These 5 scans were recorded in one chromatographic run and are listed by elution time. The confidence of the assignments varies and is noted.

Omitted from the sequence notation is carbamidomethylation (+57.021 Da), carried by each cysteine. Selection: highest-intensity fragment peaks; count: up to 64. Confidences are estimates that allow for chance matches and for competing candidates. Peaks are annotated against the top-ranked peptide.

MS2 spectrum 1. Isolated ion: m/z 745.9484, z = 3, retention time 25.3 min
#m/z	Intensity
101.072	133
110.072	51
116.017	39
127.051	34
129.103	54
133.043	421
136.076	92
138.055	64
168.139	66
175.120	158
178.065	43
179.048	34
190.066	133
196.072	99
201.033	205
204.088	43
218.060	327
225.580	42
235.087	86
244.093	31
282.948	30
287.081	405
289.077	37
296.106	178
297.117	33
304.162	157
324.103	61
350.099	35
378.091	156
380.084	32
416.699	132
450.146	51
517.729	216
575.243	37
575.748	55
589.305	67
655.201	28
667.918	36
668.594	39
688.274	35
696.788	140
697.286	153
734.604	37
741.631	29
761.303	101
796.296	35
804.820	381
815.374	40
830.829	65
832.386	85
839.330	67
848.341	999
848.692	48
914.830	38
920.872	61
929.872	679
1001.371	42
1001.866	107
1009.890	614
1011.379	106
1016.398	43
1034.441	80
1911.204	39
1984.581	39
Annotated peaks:
101.07  imm Q
133.04  imm C(cam)
136.08  imm Y
175.12  y1
190.07  a2
218.06  b2
244.09  int. EN
296.11  int. CY-CO
304.16  y2
324.10  int. CY
350.10  a3
378.09  b3
416.70  y6 2+
517.73  y8 2+
575.24  y9 2+
589.31  y4
688.27  y11-NH3 2+
696.79  y11 2+
697.29  y11 2+ M+1
761.30  y12 2+
804.82  y13 2+
815.37  y6-NH3
832.39  y6
839.33  y14-H2O 2+
848.34  y14 2+
920.87  y15-H2O 2+
929.87  y15 2+
1001.37  y16-NH3 2+
1009.89  y16 2+
1034.44  y8
Interpretation: GCCYSSENEDSDQDREER (near certain)
Modified residues: only the fixed ones
Chemical formula: C83H126N28O41S2
Error: +7.0 ppm
Matched intensity: 73%
Bond coverage: 12 of 17
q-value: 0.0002

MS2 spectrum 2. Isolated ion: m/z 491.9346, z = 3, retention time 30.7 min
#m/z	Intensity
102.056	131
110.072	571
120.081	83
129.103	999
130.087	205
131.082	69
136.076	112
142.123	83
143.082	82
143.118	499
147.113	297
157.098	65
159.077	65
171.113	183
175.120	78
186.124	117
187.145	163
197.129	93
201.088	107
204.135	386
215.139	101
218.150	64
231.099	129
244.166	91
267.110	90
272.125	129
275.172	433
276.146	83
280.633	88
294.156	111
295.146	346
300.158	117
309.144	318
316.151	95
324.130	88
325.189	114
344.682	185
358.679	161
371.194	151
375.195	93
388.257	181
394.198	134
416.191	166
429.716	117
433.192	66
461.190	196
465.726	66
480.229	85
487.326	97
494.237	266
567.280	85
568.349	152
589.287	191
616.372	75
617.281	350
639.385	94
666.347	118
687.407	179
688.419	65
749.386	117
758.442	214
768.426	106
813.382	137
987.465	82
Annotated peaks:
102.06  imm E
175.12  y1
244.17  y3 2+
487.33  y3
987.47  b10
Interpretation: LSGSLDEEVGRRR (long shot)

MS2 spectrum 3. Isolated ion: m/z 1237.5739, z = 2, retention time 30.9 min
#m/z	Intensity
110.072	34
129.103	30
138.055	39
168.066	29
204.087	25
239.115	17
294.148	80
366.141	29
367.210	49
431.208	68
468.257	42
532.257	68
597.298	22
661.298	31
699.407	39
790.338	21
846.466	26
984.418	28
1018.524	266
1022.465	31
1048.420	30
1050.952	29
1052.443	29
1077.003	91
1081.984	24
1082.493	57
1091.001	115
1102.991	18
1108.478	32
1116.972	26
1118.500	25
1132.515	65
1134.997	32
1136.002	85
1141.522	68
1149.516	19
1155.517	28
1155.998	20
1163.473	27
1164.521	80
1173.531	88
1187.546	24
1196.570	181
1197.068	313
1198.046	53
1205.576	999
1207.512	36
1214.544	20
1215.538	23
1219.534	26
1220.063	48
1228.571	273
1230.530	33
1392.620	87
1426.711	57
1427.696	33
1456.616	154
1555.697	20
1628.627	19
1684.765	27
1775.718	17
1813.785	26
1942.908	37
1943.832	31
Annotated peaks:
110.07  imm H
129.10  y1-H2O
294.15  y2
367.21  y3-CH4SO
431.21  y3
468.26  y4-CH4SO
532.26  y4
597.30  y5-CH4SO
661.30  y5
699.41  b6
790.34  y6
846.47  b7
1018.52  b9
1022.47  b17 2+
1048.42  y8
1052.44  y17 2+
1081.98  b18-H2O 2+
1082.49  b18-NH3 2+
1091.00  b18 2+
1108.48  y18-NH3 2+
1116.97  y18 2+
1155.52  b19-H2O 2+
1156.00  b19-NH3 2+
1163.47  y9
1164.52  b19 2+
1205.58  p-CH4SO 2+
1228.57  p-H2O 2+
1392.62  y11-CH4SO
1426.71  b12
1456.62  y11
1684.77  b14
1775.72  y14
1942.91  b16
Interpretation: LKEQSIFGDHRDEEEETHM(+15.99)K (near certain)
Modified residues: oxidation on M19
Chemical formula: C103H160N30O39S
Error: +6.2 ppm
Matched intensity: 65%
Bond coverage: 13 of 19
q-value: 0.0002

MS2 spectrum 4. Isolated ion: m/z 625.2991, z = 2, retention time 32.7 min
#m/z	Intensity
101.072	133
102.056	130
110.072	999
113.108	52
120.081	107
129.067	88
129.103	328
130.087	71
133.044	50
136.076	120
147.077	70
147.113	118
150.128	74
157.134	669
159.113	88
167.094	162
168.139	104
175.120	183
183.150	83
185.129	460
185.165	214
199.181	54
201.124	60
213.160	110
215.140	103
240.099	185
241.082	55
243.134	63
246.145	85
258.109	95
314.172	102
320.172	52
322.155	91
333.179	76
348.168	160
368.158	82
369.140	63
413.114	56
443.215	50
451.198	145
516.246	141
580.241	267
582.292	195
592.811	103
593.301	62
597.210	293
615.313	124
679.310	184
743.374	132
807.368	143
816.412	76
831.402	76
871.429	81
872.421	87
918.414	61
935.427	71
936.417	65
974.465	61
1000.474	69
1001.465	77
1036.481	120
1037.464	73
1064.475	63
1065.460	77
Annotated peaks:
101.07  imm Q
102.06  imm E
157.13  a2
175.12  y1
185.13  b2
314.17  b3
322.16  y2
451.20  y3
516.25  y4-CH4SO
580.24  y4
615.31  y5-CH4SO
679.31  y5
743.37  y6-CH4SO
807.37  y6
871.43  y7-CH4SO
935.43  y7
1000.47  y8-CH4SO
1064.48  y8
Interpretation: ALEQQVEEM(+15.99)R with an M+1 precursor (very likely)
Modified residues: oxidation on M9
Chemical formula: C50H85N15O20S
Matched intensity: 37%
Bond coverage: 8 of 9

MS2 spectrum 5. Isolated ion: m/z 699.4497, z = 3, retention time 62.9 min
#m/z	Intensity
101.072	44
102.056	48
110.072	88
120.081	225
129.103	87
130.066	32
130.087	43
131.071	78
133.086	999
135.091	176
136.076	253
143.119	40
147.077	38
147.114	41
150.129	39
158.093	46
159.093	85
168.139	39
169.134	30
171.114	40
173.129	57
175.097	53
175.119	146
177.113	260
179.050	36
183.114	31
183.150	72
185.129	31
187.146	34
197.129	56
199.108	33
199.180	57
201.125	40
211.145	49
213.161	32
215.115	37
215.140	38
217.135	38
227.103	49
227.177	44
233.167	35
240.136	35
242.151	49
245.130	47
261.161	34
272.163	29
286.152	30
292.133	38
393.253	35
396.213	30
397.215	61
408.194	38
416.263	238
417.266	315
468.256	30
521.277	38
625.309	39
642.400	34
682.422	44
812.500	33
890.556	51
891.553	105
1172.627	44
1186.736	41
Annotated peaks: -
Interpretation: not identified

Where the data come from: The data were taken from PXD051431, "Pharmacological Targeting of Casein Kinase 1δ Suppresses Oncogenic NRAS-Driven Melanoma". The biological source of the sample is Homo sapiens. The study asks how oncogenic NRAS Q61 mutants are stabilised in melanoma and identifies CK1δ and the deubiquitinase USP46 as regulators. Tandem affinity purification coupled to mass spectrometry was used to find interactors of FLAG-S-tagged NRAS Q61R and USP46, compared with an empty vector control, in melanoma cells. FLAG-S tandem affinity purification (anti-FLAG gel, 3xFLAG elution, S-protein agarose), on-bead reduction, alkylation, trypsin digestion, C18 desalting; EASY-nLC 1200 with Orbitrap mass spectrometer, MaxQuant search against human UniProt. Experimental condition: strain: SK-MEL-103; material: cells; treatment: bait: FLAG-S-NRAS Q61R; extract: tandem affinity purification (anti-FLAG then S-protein). Enzyme: trypsin. How were the spectra acquired? On Q Exactive, using HCD.